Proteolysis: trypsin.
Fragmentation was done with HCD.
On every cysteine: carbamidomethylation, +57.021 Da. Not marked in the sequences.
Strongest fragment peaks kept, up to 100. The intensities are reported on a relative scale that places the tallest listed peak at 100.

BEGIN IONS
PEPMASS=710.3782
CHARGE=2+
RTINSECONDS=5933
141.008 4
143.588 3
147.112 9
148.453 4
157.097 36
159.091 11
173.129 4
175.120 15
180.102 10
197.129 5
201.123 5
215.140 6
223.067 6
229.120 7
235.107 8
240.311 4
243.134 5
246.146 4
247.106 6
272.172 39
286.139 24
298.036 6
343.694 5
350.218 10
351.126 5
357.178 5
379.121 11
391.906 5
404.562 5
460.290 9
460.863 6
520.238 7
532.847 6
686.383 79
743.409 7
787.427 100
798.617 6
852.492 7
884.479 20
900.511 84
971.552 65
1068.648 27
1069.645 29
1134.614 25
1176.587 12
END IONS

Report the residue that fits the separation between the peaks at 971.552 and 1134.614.
They sit 163.062 apart, and that matches tyrosine (Y) (residue mass 163.063).

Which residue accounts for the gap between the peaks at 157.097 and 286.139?
Observed difference: 129.042. Matching residue: glutamate (E). Residue mass: 129.043.

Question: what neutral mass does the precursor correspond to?
With 1.00728 as the proton mass, (m/z − 1.00728) × 2 = 1418.742 Da.

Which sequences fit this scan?
  GVEYAITPEIATR | 99%

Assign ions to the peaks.
b2 = 157.097 | y1 = 175.120 | int IT-18 = 197.129 | int VE-28 = 201.123 | int IT = 215.140 | int VE = 229.120 | int YA = 235.107 | int EI = 243.134 | b3 = 286.139 | y6^2+ = 343.694 | y4 = 460.290 | b5 = 520.238 | y6 = 686.383 | y7 = 787.427 | y8 = 900.511 | y9 = 971.552 | y10 = 1134.614